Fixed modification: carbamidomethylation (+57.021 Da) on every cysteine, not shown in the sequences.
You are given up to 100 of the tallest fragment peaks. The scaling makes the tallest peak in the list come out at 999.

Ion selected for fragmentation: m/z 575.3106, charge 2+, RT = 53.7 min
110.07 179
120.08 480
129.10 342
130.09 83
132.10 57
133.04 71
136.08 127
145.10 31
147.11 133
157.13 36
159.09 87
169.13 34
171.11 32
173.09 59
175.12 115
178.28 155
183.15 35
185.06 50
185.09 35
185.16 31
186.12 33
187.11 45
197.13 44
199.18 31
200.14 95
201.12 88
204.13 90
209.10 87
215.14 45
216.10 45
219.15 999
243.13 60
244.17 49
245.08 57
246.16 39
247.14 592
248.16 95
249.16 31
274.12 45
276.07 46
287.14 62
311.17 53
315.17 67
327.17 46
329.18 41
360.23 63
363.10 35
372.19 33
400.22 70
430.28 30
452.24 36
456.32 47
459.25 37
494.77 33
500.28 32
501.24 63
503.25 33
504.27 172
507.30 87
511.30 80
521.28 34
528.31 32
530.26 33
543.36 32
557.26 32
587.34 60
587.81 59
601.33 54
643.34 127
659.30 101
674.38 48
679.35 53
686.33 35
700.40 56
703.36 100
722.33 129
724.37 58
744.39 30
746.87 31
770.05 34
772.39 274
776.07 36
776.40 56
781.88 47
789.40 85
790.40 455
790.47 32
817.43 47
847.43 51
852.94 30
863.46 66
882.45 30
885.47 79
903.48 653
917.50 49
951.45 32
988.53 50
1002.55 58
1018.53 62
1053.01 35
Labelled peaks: 120.08 -> imm F, 132.10 -> y1, 200.14 -> AK internal, 201.12 -> LS internal, 216.10 -> SQ internal, 219.15 -> a2, 243.13 -> y2-H2O, 245.08 -> DE internal, 247.14 -> b2, 287.14 -> SQA internal, 311.17 -> LSQ-H2O internal, 315.17 -> AKD internal, 329.18 -> LSQ internal, 360.23 -> b3, 400.22 -> LSQA internal, 452.24 -> y8++, 504.27 -> y4, 686.33 -> y6-NH3, 703.36 -> y6, 772.39 -> y7-H2O, 790.40 -> y7, 885.47 -> y8-H2O, 903.48 -> y8, 1002.55 -> y9, 1018.53 -> b9
What it could be:
1) FVLSQAKDEL (prob. 0.99)
Modified residues: none; Mass error: -0.9 ppm; Bonds covered: 6 of 9; Source protein: Thioredoxin domain-containing protein 5 (TXNDC5, Q8NBS9); Position in protein: 423-432; Order not fixed by the main ion series: Q5-A6, K7-E9

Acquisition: organism=Homo sapiens. The sample: strain: U2OS; material: cells; genotype: overexpression of TMEM55B-GFP; extract: GFP immunoprecipitation, gel bands. The digest was prepared with trypsin. Mass spectrometer Orbitrap Fusion Lumos, fragmentation HCD.